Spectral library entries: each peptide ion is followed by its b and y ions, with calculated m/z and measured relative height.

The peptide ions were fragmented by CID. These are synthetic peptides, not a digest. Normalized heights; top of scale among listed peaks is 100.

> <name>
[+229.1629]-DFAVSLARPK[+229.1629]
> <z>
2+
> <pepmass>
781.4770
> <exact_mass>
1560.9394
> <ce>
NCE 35
#M/Z|Int. [%]|ion
345.197|17|b1
376.276|4|y1
450.795|1|y6^2+
473.328|37|y2
492.266|12|b2
535.848|3|y8^2+
545.316|9|b8^2+
563.303|24|b3
593.843|2|b9^2+
609.382|100|y9^2+
629.430|9|y3
662.371|18|b4
700.467|8|y4
749.403|34|b5
813.551|8|y5
862.487|8|b6
900.583|30|y6
933.524|6|b7
999.651|14|y7
1070.688|12|y8
1089.625|18|b8
1186.678|2|b9
1217.757|20|y9
//

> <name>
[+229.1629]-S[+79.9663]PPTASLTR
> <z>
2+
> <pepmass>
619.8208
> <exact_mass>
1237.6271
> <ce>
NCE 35
#M/Z|Int. [%]|ion
397.169|34|b1
476.283|1|y4
547.320|1|y5
745.420|2|y7
842.473|100|y8
//

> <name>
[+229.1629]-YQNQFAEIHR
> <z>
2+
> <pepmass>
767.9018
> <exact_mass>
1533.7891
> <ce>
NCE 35
#M/Z|Int. [%]|ion
312.178|7|y2
313.174|1|y5^2+
393.234|22|b1
425.262|43|y3
521.292|22|b2
554.305|10|y4
625.342|14|y5
635.335|20|b3
680.846|14|b9^2+
772.410|5|y6
900.469|26|y7
910.462|25|b5
981.499|22|b6
1014.512|29|y8
1110.542|100|b7
1142.570|35|y9
1223.626|59|b8
1360.685|44|b9
//

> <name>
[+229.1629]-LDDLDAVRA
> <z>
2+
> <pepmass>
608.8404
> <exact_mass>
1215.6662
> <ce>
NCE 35
#M/Z|Int. [%]|ion
343.254|3|b1
345.224|7|y3
416.262|45|y4
458.281|15|b2
531.289|1|y5
564.317|21|b8^2+
573.308|100|b3
644.373|30|y6
686.392|3|b4
759.400|12|y7
801.419|55|b5
872.456|9|b6
874.427|5|y8
971.525|6|b7
//

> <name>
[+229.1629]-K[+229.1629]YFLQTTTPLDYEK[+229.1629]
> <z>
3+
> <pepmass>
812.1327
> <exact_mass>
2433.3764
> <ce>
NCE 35
#M/Z|Int. [%]|ion
375.749|2|b2^2+
376.276|25|y1
449.284|14|b3^2+
497.276|15|y6^2+
505.318|19|y2
547.800|4|y7^2+
569.855|24|b5^2+
587.428|3|b1
598.324|10|y8^2+
620.379|22|b6^2+
648.848|13|y9^2+
668.382|43|y3
670.903|30|b7^2+
712.877|78|y10^2+
721.426|74|b8^2+
750.491|4|b2
769.419|5|y11^2+
769.953|6|b9^2+
783.409|35|y4
826.495|7|b10^2+
842.953|2|y12^2+
884.008|45|b11^2+
896.493|11|y5
897.560|10|b3
924.485|3|y13^2+
965.540|6|b12^2+
993.545|100|y6
1010.644|8|b4
1030.061|30|b13^2+
1094.593|19|y7
1138.703|27|b5
1195.641|9|y8
1239.750|4|b6
1296.688|8|y9
1340.798|3|b7
1424.747|3|y10
1441.846|8|b8
//

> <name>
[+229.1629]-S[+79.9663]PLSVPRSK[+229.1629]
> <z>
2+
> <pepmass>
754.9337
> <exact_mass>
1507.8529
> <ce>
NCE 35
#M/Z|Int. [%]|ion
358.734|3|y4^2+
376.276|21|y1
397.169|44|b1
451.785|1|y6^2+
463.308|7|y2
494.221|1|b2
508.327|4|y7^2+
556.853|53|y8^2+
567.299|15|b8^2+
607.305|15|b3
619.409|16|y3
694.337|10|b4
716.462|85|y4
793.406|3|b5
815.530|39|y5
890.459|2|b6
902.562|20|y6
1046.560|2|b7
1112.699|100|y8
1133.592|3|b8
//